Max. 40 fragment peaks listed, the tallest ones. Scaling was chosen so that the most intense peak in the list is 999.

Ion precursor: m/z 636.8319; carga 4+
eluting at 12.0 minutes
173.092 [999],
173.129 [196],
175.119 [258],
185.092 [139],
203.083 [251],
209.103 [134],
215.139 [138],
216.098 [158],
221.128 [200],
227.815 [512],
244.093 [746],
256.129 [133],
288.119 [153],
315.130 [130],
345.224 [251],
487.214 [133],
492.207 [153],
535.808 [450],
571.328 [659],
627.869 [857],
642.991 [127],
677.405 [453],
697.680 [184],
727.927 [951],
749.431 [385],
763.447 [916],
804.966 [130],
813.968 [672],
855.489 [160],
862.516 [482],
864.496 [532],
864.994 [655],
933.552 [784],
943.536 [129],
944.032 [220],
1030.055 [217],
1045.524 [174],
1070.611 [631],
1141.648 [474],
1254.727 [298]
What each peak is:
ion	m/z
y1	175.12
y3	345.22
y6	749.43
y7	862.52
y8	933.55
y9	1070.61
y9^2	535.81
y10	1141.65
y10^2	571.33
y11	1254.73
y11^2	627.87
y12^2	677.41
y13^2	727.93
y14^2	763.45
y15^2	813.97
y16^2	864.50
y18^2	943.54
b2	173.09
b3	288.12
b5	487.21
y15-18^2	804.97
y16-18^2	855.49
internal-AH	209.10
internal-DQ-28	216.10
internal-DQ	244.09
internal-ADQ	315.13
y16^2 13C	864.99
y18^2 13C	944.03
Rank 1: TADQAGDGTTTATVLAHAIFKEGLR - very strong, 99%
Mods: none
Formula: C109H178N32O38
Theoretical neutral mass: 2543.2980 Da
Mass error: +0.2 ppm
Matched intensity: 84%
Bonds covered: 17 of 24
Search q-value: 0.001
Taxon: Campylobacter jejuni
Observed mass: 2543.298 Da

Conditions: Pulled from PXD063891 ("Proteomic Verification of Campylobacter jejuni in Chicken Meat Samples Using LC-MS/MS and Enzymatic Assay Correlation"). The biological source of the sample is Campylobacter jejuni. Sample conditions: material: bacterial colonies isolated from retail chicken meat; medium: selective agar, microaerobic, 37 °C; extract: whole-cell lysate, in-gel trypsin digest. The proteins had been digested by trypsin. Acquisition instrument: Orbitrap Exploris 240.